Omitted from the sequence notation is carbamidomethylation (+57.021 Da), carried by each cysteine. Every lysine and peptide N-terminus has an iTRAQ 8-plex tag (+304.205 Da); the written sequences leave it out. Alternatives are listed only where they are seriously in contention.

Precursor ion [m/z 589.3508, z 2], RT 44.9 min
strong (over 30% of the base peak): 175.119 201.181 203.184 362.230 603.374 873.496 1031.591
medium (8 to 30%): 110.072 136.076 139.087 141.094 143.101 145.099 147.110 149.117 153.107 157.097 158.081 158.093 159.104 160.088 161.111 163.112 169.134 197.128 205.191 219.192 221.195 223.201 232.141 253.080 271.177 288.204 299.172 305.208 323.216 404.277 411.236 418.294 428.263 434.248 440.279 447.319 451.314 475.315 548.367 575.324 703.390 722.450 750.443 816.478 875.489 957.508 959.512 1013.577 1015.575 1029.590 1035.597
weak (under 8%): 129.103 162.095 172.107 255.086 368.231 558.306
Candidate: GLQFPVGR (99%)
Mods: only the fixed ones; Theoretical neutral mass: 1176.6922 Da; Precursor error: -4.4 ppm; Bond coverage: 6 of 7; Peptide ends: one end was not made by the enzyme; Order taken from the database: P5-V6
Peak annotations:
175.119 → y1
603.374 → b3
362.230 → b1
428.263 → y4
411.236 → y4-NH3
750.443 → b4
475.315 → b2
575.324 → y5
816.478 → y7
703.390 → y6
158.093 → y1-NH3
447.319 → a2
722.450 → a4
232.141 → y2
558.306 → y5-NH3

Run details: Sample species: Sus scrofa domesticus. Sample conditions: run type: fraction series; strain: Duroc x Landrace x Large White crossbred; material: longissimus dorsi skeletal muscle; multiplexed diets: control (1.31% lysine), lysine deficiency (0.83% lysine), lysine rescue, pooled reference; fraction: 12. Cleaved with trypsin. Data were collected with HCD fragmentation on Orbitrap Fusion.